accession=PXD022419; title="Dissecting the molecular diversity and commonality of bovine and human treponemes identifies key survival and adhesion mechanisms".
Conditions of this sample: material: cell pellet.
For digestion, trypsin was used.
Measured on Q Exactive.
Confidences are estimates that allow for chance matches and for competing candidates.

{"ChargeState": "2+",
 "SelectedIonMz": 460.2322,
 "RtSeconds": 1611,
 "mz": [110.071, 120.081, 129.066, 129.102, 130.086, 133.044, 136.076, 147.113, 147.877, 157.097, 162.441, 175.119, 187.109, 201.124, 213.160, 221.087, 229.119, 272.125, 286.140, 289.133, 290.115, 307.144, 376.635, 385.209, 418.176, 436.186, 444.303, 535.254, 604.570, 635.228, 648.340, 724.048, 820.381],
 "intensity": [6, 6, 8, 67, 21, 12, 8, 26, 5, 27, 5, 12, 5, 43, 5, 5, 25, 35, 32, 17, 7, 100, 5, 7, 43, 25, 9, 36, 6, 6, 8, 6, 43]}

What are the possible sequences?
VGDIVEC[Carbamidomethyl]K [0.99]

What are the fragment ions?
147.11 is y1, 307.14 is y2, 436.19 is y3, 535.25 is y4, 648.34 is y5, 820.38 is y7, 157.10 is b2, 272.13 is b3, 385.21 is b4, 130.09 is y1-NH3, 289.13 is y2-H2O, 290.12 is y2-NH3, 418.18 is y3-H2O, 129.10 is a2, 201.12 is int DI-CO, 213.16 is int IV, 229.12 is int DI, 286.14 is int GDI, 133.04 is imm C(cam)

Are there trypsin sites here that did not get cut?
No missed cleavages.

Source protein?
RNA-binding transcriptional accessory protein (FUT82_00330, A0A0B7GXM5, Treponema phagedenis), residues 691 to 698; it is shared, with other genes numbering 1.

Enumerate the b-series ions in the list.
b2, b3 and b4.

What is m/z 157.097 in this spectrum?
mz=157.097; ion=b2; description=the first 2 residues (VG), charge 1+